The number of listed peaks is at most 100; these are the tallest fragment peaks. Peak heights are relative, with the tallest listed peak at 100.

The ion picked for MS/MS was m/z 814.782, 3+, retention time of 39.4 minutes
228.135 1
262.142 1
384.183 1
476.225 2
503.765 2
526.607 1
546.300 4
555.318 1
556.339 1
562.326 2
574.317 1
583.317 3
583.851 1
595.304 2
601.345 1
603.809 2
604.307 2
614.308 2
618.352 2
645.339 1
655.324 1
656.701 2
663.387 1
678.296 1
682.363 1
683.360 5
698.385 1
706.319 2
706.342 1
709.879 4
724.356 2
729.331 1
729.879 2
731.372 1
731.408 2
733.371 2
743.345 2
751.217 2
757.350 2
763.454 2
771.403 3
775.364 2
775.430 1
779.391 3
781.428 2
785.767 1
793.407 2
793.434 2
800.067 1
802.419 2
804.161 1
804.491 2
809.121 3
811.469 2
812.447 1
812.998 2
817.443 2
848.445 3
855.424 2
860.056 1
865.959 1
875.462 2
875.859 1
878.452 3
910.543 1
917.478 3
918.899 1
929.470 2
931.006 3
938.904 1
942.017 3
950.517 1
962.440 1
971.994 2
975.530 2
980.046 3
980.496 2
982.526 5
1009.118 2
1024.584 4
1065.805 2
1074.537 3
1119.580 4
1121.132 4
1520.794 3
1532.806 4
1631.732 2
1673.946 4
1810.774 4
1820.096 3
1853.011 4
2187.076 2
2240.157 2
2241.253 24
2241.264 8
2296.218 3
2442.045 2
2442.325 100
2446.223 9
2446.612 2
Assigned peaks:
mz,ion
262.142,y2
698.385,y6
811.469,y7
910.543,y8
1024.584,y9
1673.946,y15
980.046,y17²⁺
2241.253,y19
1121.132,y19²⁺
785.767,y20³⁺
583.317,b5
982.526,b8
1119.580,b9
603.809,b10²⁺
709.879,b12²⁺
1532.806,b13
2296.218,b20
2442.325,parent
604.307,b10²⁺ 13C
First choice: SNPK[+57.0215]VWNVHSVLNVLHSLVDK (low, 60%); or [+57.0215]-SNPKVWNVHSVLNVLHSLVDK (very low, 10%)
Neutral mass: 2441.324 Da

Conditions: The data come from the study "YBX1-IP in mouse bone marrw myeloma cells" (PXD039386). The sample was taken from Mus musculus. Sample conditions: material: bone marrow myeloma cells; treatment: immunoprecipitation with anti-YBX1 antibody; extract: YBX1 immunoprecipitate, in-gel trypsin digest. Peptides were generated by digestion with trypsin. Instrument = Q Exactive HF; fragmentation = CID.